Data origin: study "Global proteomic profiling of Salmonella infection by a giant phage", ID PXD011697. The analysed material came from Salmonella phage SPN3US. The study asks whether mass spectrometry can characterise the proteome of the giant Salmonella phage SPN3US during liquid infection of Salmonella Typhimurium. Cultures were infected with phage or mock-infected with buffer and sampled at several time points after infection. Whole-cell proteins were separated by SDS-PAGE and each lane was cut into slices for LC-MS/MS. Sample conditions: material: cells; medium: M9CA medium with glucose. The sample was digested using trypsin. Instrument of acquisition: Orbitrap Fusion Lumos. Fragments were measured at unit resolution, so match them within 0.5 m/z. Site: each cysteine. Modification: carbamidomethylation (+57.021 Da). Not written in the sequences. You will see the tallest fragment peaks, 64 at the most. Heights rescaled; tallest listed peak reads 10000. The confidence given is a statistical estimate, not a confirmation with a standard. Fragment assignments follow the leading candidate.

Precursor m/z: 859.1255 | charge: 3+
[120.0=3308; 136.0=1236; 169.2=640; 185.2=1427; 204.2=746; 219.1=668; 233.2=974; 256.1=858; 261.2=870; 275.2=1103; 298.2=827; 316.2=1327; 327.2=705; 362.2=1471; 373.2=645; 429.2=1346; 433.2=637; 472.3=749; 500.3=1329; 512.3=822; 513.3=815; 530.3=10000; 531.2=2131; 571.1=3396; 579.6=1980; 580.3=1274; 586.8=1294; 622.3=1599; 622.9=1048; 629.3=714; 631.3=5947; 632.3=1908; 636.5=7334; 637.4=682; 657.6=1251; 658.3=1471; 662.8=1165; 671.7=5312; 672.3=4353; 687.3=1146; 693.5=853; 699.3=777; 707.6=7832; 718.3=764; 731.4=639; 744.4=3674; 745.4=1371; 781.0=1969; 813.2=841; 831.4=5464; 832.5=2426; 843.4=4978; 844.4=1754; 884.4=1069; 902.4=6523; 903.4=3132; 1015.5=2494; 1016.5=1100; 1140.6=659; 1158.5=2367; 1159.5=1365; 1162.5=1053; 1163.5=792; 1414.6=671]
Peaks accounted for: y2 = 204.2, y3 = 275.2, y4 = 362.2, y5 = 433.2, y6 = 530.3, y7 = 631.3, y7++ = 316.2, y9 = 831.4, y10 = 902.4, y11 = 1015.5, y12 = 1162.5, b8 = 843.4, b11 = 1158.5, b11++ = 579.6, b12++ = 636.5, b13++ = 671.7, b14++ = 707.6, b15++ = 781.0, y6-H2O = 512.3, y10-H2O = 884.4, b11-H2O = 1140.6, b13-H2O++ = 662.8, y8 or b7 = 744.4, F immonium = 120.0, y6 iso1 = 531.2, y7 iso1 = 632.3, y9 iso1 = 832.5, b8 iso1 = 844.4, y10 iso1 = 903.4, y11 iso1 = 1016.5, y12 iso1 = 1163.5
Top candidate: GVTTTHFVPSMLAAFIASLTPASAGK - high
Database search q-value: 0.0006 | Measured neutral mass: 2574.355 Da | Order not shown by the fragments: G1-V8, P9-M11, S18-L19, G25-K26